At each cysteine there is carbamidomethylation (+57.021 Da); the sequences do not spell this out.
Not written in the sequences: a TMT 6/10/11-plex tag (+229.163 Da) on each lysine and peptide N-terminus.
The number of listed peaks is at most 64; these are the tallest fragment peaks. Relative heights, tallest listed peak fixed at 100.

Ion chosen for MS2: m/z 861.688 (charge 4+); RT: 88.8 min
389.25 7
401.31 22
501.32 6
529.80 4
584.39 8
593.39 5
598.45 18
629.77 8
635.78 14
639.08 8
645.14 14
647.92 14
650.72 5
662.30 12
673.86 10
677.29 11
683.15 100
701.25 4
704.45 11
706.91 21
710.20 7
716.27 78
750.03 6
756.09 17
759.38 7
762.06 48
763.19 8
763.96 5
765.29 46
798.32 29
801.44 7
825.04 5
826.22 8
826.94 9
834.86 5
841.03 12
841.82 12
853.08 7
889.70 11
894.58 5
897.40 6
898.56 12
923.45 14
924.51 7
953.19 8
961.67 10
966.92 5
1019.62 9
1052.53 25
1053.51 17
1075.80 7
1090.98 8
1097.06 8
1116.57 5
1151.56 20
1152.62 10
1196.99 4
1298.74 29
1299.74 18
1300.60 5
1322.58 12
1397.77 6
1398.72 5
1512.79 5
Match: KVDAEGHVLDEGSHNVFVECTGTDLTR (99%)
Mods: only the fixed ones | Molecular formula: C141[13C]8H237N39[15N]2O50S | Calculated mass: 3442.7193 Da | Bonds covered: 16 of 26 | Protein match: phenylalanine--tRNA ligase (PAPYR_881, A0ABQ8UT16) | Residues: 239-265 | Observed mass: 3442.723 Da
Peaks accounted for:
389.25 7 y3
401.31 22 b3++
501.32 6 b5++
529.80 4 b6++
584.39 8 ?
593.39 5 ?
598.45 18 b7++ or y16+++
629.77 8 ?
635.78 14 ?
639.08 8 ?
645.14 14 b14+++
647.92 14 b8++
650.72 5 ?
662.30 12 y6
673.86 10 ?
677.29 11 ?
683.15 100 b15+++
701.25 4 ?
704.45 11 b9++
706.91 21 ?
710.20 7 ?
716.27 78 b16+++
750.03 6 ?
756.09 17 ?
759.38 7 ?
762.06 48 b10++
763.19 8 ?
763.96 5 ?
765.29 46 b17+++
798.32 29 b18+++
801.44 7 b3
825.04 5 y14++
826.22 8 ?
826.94 9 b11++
834.86 5 ?
841.03 12 ?
841.82 12 ?
853.08 7 ?
889.70 11 b13-H2O++
894.58 5 ?
897.40 6 y16++
898.56 12 b13++
923.45 14 y8
924.51 7 y8 iso1
953.19 8 ?
961.67 10 y17++
966.92 5 b14++
1019.62 9 ?
1052.53 25 y9
1053.51 17 y9 iso1
1075.80 7 y19++
1090.98 8 ?
1097.06 8 ?
1116.57 5 ?
1151.56 20 y10
1152.62 10 y10 iso1
1196.99 4 ?
1298.74 29 y11
1299.74 18 y11 iso1
1300.60 5 ?
1322.58 12 y24++
1397.77 6 y12
1398.72 5 y12 iso1
1512.79 5 ?

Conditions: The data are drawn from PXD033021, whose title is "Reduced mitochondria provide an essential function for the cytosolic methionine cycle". The sample originates from Paratrimastix pyriformis. The proteins had been digested by trypsin. Instrument: Orbitrap Fusion (fragmentation by CID). The fragment scans are low resolution (about ±0.5 m/z).